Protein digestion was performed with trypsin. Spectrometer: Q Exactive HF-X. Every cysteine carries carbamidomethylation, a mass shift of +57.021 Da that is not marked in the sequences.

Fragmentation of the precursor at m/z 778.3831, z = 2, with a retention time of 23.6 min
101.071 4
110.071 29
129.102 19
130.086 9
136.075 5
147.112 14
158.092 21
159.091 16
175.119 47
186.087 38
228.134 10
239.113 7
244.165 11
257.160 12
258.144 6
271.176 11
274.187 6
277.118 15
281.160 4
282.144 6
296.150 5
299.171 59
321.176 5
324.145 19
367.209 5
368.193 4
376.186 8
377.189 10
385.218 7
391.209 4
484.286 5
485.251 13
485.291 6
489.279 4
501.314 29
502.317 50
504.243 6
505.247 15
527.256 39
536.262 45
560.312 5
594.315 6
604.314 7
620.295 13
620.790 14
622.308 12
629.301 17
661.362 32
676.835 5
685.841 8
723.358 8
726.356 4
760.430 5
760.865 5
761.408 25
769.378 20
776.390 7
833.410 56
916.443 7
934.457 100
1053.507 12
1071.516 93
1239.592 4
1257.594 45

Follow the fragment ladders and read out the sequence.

Since the precursor at m/z 778.3831 has charge 2+, its neutral mass is 1554.752 Da.

y ladder (C-terminus first), start = water + proton (19.018):
y1 175.119: +156.101 = R
y2 274.187: +99.068 = V
y4 489.279: +215.092 = perhaps N + T, or Q + S (order unknown)
y5 560.312: +71.033 = A
y6 661.362: +101.050 = T
y7 776.390: +115.028 = D
y8 833.410: +57.020 = G
y9 934.457: +101.047 = T
y10 1071.516: +137.059 = H
y11 1257.594: +186.078 = W
Gap from the last y ion to MH+: 298.16 = an unresolved gap

b ions: N-terminus first, starting mass one proton (1.007):
b2 186.087: +185.080 = perhaps A + N, or G + Q (order unknown)
b3 299.171: +113.084 = L/I
b4 485.251: +186.080 = W
b5 622.308: +137.057 = H
b6 723.358: +101.050 = T

What the steps support is <gap 185.080>LWHTGDTA<gap 215.092>VR; they leave the rest open. Any L could be I.

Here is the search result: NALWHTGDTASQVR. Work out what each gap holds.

185.080: NA, 185.080 by calculation
215.092: SQ, 215.091 by calculation
Calculated mass 1554.754 Da; observed 1554.752 Da.

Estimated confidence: confident
Peak labels:
mz,ion
175.119,y1
274.187,y2
489.279,y4
560.312,y5
661.362,y6
776.390,y7
833.410,y8
934.457,y9
1071.516,y10
536.262,y10²⁺
1257.594,y11
629.301,y11²⁺
685.841,y12²⁺
186.087,b2
299.171,b3
485.251,b4
622.308,b5
723.358,b6
257.160,y2-NH3
385.218,y3-NH3
916.443,y9-H2O
1053.507,y10-H2O
527.256,y10-H2O²⁺
1239.592,y11-H2O
620.295,y11-H2O²⁺
620.790,y11-NH3²⁺
676.835,y12-H2O²⁺
281.160,b3-H2O
282.144,b3-NH3
158.092,a2
271.176,a3
594.315,a5
769.378,p-H2O²⁺
228.134,int. QV
239.113,int. HT
296.150,int. WH-CO
324.145,int. WH
101.071,Imm-Q
110.071,Imm-H
159.091,Imm-W